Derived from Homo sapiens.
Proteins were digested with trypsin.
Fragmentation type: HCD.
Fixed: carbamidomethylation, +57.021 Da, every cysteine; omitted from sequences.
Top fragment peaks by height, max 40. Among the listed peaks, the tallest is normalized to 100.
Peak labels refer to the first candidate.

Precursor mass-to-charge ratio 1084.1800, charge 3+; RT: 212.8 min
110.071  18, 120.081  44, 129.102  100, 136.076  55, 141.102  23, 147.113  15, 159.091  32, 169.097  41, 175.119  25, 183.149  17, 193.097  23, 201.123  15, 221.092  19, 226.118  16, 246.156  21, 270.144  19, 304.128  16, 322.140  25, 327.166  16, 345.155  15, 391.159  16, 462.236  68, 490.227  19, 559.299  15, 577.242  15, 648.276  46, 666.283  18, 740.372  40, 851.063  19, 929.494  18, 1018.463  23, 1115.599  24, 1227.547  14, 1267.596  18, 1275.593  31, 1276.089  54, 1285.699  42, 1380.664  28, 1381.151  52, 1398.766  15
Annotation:
  175.119 y1 +R
  246.156 y2 +A
  740.372 y6
  1018.463 y8 +YD
  1227.547 y20^2
  1276.089 y21^2 +P
  1381.151 y23^2 +PL
  169.097 b2 +PA
  270.144 b3 +T
  327.166 b4 +G
  490.227 b5 +Y
  141.102 a2
  462.236 a5
  193.097 int. GY-CO
  221.092 int. GY
  226.118 int. PQ
  304.128 int. TGY-H2O
  322.140 int. TGY
  120.081 imm F
  136.076 imm Y
Match: PATGYPLPPQIFN(+0.98)ESQYRGDYDAFFEAR (very low); alternatively PATGYPLPPQIFNESQ(+0.98)YRGDYDAFFEAR (very low); alternatively PATGYPLPPQ(+0.98)IFNESQYRGDYDAFFEAR (very low)
Localization is not certain.